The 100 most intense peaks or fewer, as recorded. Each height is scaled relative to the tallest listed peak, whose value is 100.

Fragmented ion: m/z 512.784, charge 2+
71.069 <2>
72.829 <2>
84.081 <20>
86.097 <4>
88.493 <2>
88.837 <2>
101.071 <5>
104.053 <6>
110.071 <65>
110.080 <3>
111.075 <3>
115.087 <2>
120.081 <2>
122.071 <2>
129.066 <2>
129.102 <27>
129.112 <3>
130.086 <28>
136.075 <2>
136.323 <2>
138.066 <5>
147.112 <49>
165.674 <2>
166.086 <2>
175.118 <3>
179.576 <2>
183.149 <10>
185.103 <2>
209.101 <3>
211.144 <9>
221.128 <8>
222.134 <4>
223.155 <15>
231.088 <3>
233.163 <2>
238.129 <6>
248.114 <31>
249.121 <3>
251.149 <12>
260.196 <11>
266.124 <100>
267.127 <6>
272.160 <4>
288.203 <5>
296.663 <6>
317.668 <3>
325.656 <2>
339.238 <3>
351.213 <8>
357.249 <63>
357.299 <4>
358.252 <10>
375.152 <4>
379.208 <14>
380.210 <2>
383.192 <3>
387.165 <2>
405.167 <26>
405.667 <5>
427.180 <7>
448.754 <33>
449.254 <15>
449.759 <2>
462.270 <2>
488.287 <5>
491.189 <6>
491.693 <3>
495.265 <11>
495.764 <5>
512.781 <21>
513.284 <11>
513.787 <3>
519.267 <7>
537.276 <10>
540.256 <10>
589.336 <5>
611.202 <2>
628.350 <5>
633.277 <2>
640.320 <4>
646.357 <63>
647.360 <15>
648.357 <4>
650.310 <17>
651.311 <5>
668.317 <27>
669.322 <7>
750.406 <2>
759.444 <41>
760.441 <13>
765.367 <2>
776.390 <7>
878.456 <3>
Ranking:
  GAHIGTMPLK - 99%
Chemical formula: C45H77N13O12S; Intensity explained: 83%; Bond coverage: 8 of 9; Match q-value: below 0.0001; Protein: Probable transaldolase (tal, A0ABM5M2D4)
Fragment annotation:
mz,ion
147.112,y1
260.196,y2
357.249,y3
488.287,y4
589.336,y5
646.357,y6
759.444,y7
448.754,y8^2
129.066,b2
266.124,b3
379.208,b4
537.276,b6
668.317,b7
765.367,b8
383.192,b8^2
878.456,b9
129.102,y1-H2O
130.086,y1-NH3
339.238,y3-H2O
628.350,y6-H2O
248.114,b3-H2O
519.267,b6-H2O
650.310,b7-H2O
325.656,b7-H2O^2
101.071,a2
238.129,a3
351.213,a4
640.320,a7
512.781,precursor^2
183.149,internal-PL-CO
209.101,internal-AH
211.144,internal-PL
223.155,internal-HI-CO
251.149,internal-HI
272.160,internal-IGT
84.081,immonium K-NH3
86.097,immonium L/I
104.053,immonium M
110.071,immonium H
111.075,immonium H iso1
267.127,b3 iso1
358.252,y3 iso1
380.210,b4 iso1
449.254,y8^2 iso1
449.759,y8^2 iso2
513.284,precursor^2 iso1
513.787,precursor^2 iso2
647.360,y6 iso1
648.357,y6 iso2
651.311,b7-H2O iso1
669.322,b7 iso1
760.441,y7 iso1

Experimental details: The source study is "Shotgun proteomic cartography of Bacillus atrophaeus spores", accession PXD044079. The origin of the sample is Bacillus atrophaeus ATCC 9372. Recorded for this sample: strain: ATCC 9372; material: spores; extract: SDS-PAGE single band, trypsin digest. Enzyme used for proteolysis: trypsin. Instrument of acquisition: Q Exactive HF.